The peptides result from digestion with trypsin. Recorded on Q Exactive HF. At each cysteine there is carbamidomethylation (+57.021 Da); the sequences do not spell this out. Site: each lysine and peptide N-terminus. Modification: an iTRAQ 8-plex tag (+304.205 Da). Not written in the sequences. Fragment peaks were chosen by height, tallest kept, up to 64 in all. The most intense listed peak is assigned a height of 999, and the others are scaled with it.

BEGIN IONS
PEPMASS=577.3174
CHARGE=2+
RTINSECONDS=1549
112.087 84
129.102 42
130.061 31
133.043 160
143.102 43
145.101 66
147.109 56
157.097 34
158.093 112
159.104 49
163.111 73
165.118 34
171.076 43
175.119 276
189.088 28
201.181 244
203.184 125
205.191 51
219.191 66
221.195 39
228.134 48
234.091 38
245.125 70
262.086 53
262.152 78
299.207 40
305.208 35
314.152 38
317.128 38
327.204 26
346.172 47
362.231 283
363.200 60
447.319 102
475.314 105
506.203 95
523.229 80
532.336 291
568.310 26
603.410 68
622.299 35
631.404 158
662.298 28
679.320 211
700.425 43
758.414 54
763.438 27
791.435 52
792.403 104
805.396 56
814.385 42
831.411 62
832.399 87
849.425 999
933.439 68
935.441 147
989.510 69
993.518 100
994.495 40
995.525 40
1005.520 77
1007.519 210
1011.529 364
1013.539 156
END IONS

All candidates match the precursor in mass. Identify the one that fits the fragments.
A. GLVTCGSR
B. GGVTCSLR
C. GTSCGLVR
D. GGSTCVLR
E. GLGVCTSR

Best fit: E
Matched b and y ions stand at 6 for A, 3 for B, 3 for C, 3 for D and 12 for E.

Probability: 99%
Interpreted peaks:
- y1, 175.119
- y2, 262.152
- y3, 363.200
- y4, 523.229
- y5, 622.299
- y6, 679.320
- y7, 792.403
- b1, 362.231
- b2, 475.314
- b3, 532.336
- b4, 631.404
- b5, 791.435
- y1-NH3, 158.093
- y2-NH3, 245.125
- y3-NH3, 346.172
- y4-NH3, 506.203
- y6-NH3, 662.298
- a2, 447.319
- a4, 603.410
- precursor-H2O++, 568.310
- internal-GVC, 317.128
- imm. R-NH3, 112.087
- imm. C(cam), 133.043